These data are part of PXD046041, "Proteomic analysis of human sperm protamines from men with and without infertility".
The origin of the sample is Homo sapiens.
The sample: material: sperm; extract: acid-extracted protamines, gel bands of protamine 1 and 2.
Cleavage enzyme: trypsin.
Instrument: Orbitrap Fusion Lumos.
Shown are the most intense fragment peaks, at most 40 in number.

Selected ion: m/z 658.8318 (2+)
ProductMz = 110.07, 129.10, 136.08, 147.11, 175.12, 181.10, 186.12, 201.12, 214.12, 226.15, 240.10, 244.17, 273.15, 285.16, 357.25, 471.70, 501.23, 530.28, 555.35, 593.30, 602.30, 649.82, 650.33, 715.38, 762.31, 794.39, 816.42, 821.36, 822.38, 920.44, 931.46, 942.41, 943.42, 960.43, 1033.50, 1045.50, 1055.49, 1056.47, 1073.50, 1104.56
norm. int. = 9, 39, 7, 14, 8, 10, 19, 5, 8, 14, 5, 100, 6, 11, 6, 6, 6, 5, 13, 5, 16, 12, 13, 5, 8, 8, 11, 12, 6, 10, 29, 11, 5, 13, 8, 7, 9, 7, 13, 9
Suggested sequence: (+42.01)-ASGKDTC(+57.02)PTLPK - 0.99
Elemental formula: C55H93N15O20S
Theoretical neutral mass: 1315.6442 Da
Mass error: +3.7 ppm
Explained intensity: 72%
Bond coverage: 9 of 11
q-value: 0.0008
Taxon: Homo sapiens
Measured neutral mass: 1315.649 Da
Residues the ladder does not order: S2-G3, P8-T9
Marked peaks:
147.11,y1
244.17,y2
357.25,y3
555.35,y5
715.38,y6
816.42,y7
931.46,y8
530.28,y9^2
602.30,y11^2
501.23,b5
762.31,b7
1073.50,b10
129.10,y1-H2O
226.15,y2-H2O
593.30,y11-H2O^2
240.10,b3-H2O
942.41,b9-H2O
471.70,b9-H2O^2
1055.49,b10-H2O
1056.47,b10-NH3
1045.50,a10
649.82,precursor-H2O^2
186.12,internal GK
273.15,internal SGK